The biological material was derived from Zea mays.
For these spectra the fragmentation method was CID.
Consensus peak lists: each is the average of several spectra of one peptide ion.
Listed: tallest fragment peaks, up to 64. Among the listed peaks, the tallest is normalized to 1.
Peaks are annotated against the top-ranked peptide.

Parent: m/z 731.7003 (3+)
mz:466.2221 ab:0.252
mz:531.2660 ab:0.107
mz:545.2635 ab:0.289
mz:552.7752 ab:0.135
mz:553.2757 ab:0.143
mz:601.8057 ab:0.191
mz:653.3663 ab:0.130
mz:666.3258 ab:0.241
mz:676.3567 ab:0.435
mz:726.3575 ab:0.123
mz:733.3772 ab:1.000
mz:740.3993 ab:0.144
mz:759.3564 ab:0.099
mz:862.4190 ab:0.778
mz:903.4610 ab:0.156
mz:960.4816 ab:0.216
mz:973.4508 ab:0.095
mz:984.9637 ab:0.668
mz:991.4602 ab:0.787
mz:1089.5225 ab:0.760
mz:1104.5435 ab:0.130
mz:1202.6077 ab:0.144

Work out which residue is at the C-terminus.
Lysine (K).

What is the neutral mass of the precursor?
Subtract 1.00728 from the m/z and multiply the result by 3: 2192.079 Da.

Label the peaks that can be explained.
y4 = 466.2221; y6 +PL = 676.3567; y7 +G = 733.3772; y8 +E = 862.4190; y9 +E = 991.4602; y10 +I = 1104.5435; y10^2+ = 552.7752; b6 = 653.3663; b7 +S = 740.3993; b8 +Y = 903.4610; b9 +G = 960.4816; b10 +E = 1089.5225; b10^2+ = 545.2635; b11 +I = 1202.6077; b11^2+ = 601.8057; b12^2+ +E = 666.3258; b14^2+ +EG = 759.3564; y9-H2O = 973.4508; y10^2+ 13C = 553.2757

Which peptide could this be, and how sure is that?
LLAHFASYGEIEEGPLGFDK 0.99